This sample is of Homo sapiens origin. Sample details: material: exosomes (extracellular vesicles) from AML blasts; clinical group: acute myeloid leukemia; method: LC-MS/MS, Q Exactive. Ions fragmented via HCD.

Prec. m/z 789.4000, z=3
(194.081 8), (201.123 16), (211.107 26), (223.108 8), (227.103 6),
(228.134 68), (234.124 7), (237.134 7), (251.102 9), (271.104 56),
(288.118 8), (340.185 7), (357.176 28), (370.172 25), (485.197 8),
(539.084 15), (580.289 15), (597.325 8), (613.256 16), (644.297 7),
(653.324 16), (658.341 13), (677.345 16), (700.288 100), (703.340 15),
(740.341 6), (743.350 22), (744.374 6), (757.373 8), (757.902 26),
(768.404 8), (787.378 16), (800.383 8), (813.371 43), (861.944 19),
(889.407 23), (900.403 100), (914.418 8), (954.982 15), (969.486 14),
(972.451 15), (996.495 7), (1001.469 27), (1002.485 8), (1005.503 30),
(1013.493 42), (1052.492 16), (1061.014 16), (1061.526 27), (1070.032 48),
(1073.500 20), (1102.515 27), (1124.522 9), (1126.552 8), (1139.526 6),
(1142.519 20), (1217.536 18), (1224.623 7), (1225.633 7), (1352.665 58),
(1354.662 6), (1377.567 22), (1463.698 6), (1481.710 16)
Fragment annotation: 201.123 [internal-IS] | 211.107 [b2-NH3] | 227.103 [internal-EP] | 228.134 [b2] | 237.134 [internal-VH] | 271.104 [y2] | 288.118 [internal-ETG] | 340.185 [internal-EPL] | 357.176 [b3] | 370.172 [y3] | 485.197 [y4] | 613.256 [y5] | 677.345 [b12++] | 700.288 [y6] | 740.341 [b7-NH3] | 757.373 [b7] | 768.404 [b14-H2O++] | 813.371 [y7] | 861.944 [y15++] | 900.403 [y8] | 954.982 [y17++] | 996.495 [b9-H2O] | 1005.503 [y18++] | 1013.493 [y9] | 1061.014 [y19-H2O++] | 1070.032 [y19++] | 1124.522 [y10-H2O] | 1142.519 [y10] | 1352.665 [y12] | 1463.698 [y13-H2O] | 1481.710 [y13]
Best match: VQETGEIKEPLEISISQDVHD, very high, 99%
Molecular formula: C101H164N26O39 | Intensity explained: 65% | Bonds covered: 16 of 20 | Protein: Intermembrane lipid transfer protein VPS13C (VPS13C, Q709C8) | Residues: 1385-1405 | Stretches of unproven order: V1-Q2, G5-E6, P10-L11, H20-D21